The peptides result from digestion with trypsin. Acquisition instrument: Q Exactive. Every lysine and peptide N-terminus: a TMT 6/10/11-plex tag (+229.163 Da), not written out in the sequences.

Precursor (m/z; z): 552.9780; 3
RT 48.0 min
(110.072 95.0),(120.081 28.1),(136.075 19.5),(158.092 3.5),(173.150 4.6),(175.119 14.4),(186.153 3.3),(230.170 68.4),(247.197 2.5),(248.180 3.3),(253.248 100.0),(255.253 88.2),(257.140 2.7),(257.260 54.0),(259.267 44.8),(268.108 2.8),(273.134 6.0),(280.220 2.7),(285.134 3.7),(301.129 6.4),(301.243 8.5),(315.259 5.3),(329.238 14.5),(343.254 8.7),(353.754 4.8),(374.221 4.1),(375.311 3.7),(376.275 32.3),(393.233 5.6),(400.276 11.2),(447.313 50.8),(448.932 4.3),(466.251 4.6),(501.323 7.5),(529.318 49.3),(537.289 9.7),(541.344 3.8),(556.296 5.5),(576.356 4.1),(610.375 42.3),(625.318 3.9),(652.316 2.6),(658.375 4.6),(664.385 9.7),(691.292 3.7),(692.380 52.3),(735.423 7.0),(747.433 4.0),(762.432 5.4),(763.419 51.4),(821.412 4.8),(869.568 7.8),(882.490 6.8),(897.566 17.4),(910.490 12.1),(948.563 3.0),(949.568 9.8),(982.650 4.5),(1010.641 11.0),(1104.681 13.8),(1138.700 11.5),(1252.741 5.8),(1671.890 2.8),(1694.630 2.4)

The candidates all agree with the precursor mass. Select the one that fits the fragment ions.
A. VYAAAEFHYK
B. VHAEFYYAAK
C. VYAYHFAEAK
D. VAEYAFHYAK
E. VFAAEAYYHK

D

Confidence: 0.99
Fragment assignments: 110.072: imm. H, 120.081: imm. F, 136.075: imm. Y, 230.170: intact tag, 257.140: internal-FH-28, 273.134: internal-HY-28, 285.134: internal-FH, 301.129: internal-HY, 301.243: a1, 329.238: b1, 374.221: y4^2, 376.275: y1, 400.276: b2, 447.313: y2, 501.323: a3, 529.318: b3, 556.296: y7-17^2, 610.375: y3, 664.385: a4, 692.380: b4, 735.423: a5, 747.433: y4, 763.419: b5, 882.490: a6, 910.490: b6